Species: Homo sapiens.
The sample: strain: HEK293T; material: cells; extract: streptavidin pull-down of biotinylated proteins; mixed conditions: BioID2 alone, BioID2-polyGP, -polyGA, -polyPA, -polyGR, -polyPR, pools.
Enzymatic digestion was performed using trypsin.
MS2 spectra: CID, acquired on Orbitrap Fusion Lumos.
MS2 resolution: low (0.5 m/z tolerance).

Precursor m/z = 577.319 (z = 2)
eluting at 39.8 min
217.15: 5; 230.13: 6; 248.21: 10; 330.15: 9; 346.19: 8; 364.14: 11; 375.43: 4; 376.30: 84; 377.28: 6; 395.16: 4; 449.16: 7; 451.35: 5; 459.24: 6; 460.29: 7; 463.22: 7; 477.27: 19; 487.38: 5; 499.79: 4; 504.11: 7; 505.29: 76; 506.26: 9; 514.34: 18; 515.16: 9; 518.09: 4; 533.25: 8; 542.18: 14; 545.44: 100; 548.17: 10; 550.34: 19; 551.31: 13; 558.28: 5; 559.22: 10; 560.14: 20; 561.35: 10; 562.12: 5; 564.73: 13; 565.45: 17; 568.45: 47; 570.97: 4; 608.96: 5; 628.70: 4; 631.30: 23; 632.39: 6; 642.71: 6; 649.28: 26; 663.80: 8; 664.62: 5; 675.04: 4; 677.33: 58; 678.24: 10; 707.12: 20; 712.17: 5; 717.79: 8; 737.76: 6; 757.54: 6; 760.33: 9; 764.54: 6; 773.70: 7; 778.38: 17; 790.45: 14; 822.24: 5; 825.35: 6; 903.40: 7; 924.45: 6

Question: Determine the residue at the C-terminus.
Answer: Lysine, i.e. K.

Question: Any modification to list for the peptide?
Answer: Yes, specifically a TMT 6/10/11-plex tag on K8.

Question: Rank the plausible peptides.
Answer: FSELTAEK(tmt)
Chance of being right: 99%

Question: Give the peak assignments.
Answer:
| m/z | ion |
|---|---|
| 217.15 | b2-H2O |
| 346.19 | b3-H2O |
| 364.14 | b3 |
| 376.30 | y1 |
| 377.28 | y1 13C |
| 459.24 | b4-H2O |
| 477.27 | b4 |
| 487.38 | y2-H2O |
| 505.29 | y2 |
| 506.26 | y2 13C |
| 558.28 | y3-H2O |
| 559.22 | y3-NH3 |
| 568.45 | precursor-H2O++ |
| 631.30 | b6-H2O |
| 632.39 | b6-H2O 13C |
| 649.28 | b6 |
| 677.33 | y4 |
| 678.24 | y4 13C |
| 760.33 | b7-H2O |
| 778.38 | b7 |
| 790.45 | y5 |

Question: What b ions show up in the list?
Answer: b3, b4, b6 and b7.